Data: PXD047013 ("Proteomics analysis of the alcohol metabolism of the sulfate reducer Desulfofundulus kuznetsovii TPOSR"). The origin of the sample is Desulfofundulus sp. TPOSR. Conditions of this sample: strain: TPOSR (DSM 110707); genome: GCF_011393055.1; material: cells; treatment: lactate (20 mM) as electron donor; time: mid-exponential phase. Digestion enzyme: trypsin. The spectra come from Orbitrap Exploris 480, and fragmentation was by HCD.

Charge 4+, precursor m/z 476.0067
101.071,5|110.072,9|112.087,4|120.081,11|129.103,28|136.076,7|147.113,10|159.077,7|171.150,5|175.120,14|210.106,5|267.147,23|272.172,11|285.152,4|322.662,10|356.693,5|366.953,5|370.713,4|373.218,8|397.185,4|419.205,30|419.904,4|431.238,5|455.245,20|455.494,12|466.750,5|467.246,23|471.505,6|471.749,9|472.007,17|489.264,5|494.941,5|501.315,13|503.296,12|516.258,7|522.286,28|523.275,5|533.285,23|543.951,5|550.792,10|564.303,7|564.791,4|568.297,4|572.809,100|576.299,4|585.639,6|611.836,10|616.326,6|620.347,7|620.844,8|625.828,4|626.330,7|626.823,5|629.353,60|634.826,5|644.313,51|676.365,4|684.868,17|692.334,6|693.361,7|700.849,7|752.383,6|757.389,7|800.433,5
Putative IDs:
1. FRDPQLTSRPSDKTPR (0.99)
Mods: none
Molecular formula: C81H133N27O26
Precursor mass error: +3.2 ppm
Matched intensity: 62%
Backbone bonds with an ion: 11 of 15
Precursor neutral mass: 1899.998 Da
Order not shown by the fragments: F1-R2, S8-R9, P10-D12
Peak labels:
101.071,5 imm. Q|110.072,9 n/a|112.087,4 imm. R-NH3|120.081,11 imm. F|129.103,28 n/a|136.076,7 n/a|147.113,10 n/a|159.077,7 n/a|171.150,5 n/a|175.120,14 y1|210.106,5 b3++|267.147,23 n/a|272.172,11 y2|285.152,4 n/a|322.662,10 b5++|356.693,5 n/a|366.953,5 n/a|370.713,4 n/a|373.218,8 y3|397.185,4 n/a|419.205,30 b3|419.904,4 y11+++|431.238,5 n/a|455.245,20 n/a|455.494,12 n/a|466.750,5 n/a|467.246,23 n/a|471.505,6 prec-H2O++++|471.749,9 prec-NH3++++|472.007,17 n/a|489.264,5 n/a|494.941,5 y13+++|501.315,13 y4|503.296,12 n/a|516.258,7 b4|522.286,28 y9++|523.275,5 n/a|533.285,23 y14+++|543.951,5 b14+++|550.792,10 n/a|564.303,7 y10-NH3++|564.791,4 n/a|568.297,4 n/a|572.809,100 y10++|576.299,4 b15+++|585.639,6 n/a|611.836,10 n/a|616.326,6 a5|620.347,7 y11-H2O++|620.844,8 y11-NH3++|625.828,4 n/a|626.330,7 n/a|626.823,5 n/a|629.353,60 y11++|634.826,5 b11-NH3++|644.313,51 b5|676.365,4 n/a|684.868,17 y12-NH3++|692.334,6 b12-NH3++|693.361,7 n/a|700.849,7 b12++|752.383,6 n/a|757.389,7 n/a|800.433,5 y7